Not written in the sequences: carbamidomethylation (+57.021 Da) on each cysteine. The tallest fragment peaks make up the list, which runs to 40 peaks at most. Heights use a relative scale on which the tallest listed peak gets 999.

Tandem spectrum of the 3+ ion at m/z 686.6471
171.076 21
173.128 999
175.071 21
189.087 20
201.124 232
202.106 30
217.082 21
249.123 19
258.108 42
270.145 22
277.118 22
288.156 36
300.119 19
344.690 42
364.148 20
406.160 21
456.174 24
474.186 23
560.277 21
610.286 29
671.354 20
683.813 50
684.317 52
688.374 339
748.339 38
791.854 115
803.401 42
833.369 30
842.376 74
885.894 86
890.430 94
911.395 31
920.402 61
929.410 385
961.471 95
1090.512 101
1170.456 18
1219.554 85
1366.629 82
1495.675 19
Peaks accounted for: 688.374 (y6), 344.690 (y6^2+), 803.401 (y7 +D), 890.430 (y8 +S), 961.471 (y9 +A), 1090.512 (y10 +E), 1219.554 (y11 +E), 610.286 (y11^2+), 1366.629 (y12 +F), 683.813 (y12^2+), 1495.675 (y13 +E), 748.339 (y13^2+), 791.854 (y14^2+ +S), 842.376 (y15^2+ +T), 885.894 (y16^2+ +S), 929.410 (y17^2+ +S), 201.124 (b2 +SL), 288.156 (b3 +S), 671.354 (y6-17), 833.369 (y15-18^2+), 920.402 (y17-18^2+), 270.145 (b3-18), 173.128 (a2), 171.076 (ST-18 internal), 175.071 (SS internal), 189.087 (ST internal), 217.082 (SE internal), 249.123 (EF-28 internal), 277.118 (EF internal), 300.119 (SDP internal), 364.148 (SEF internal), 406.160 (EFE internal), 684.317 (y12^2+ 13C)
What it could be:
1. SLSSTSEFEEASDPNRSSK | 99%
Modified residues: none | Molecular formula: C83H132N24O37 | Theoretical neutral mass: 2056.9185 Da | Matched intensity: 95% | Bonds covered: 12 of 18 | Species: Ramazzottius varieornatus | Measured neutral mass: 2056.919 Da | Order taken from the database: S1-L2, P14-K19

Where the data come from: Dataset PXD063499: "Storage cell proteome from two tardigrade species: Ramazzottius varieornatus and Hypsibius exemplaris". The study's record names Ramazzottius varieornatus and Hypsibius exemplaris. Two tardigrade species with different desiccation tolerance were compared by proteomics of their isolated storage cells, aiming to identify protein differences that could explain the tolerance disparity. Storage cells were isolated from starved adult animals of each species. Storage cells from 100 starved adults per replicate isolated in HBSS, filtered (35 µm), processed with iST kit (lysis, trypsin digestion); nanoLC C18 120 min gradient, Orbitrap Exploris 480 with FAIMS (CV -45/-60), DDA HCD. The sample: material: storage cells; treatment: starved 48 h. The protease here was trypsin. MS2 spectra: HCD, acquired on Orbitrap Exploris 480.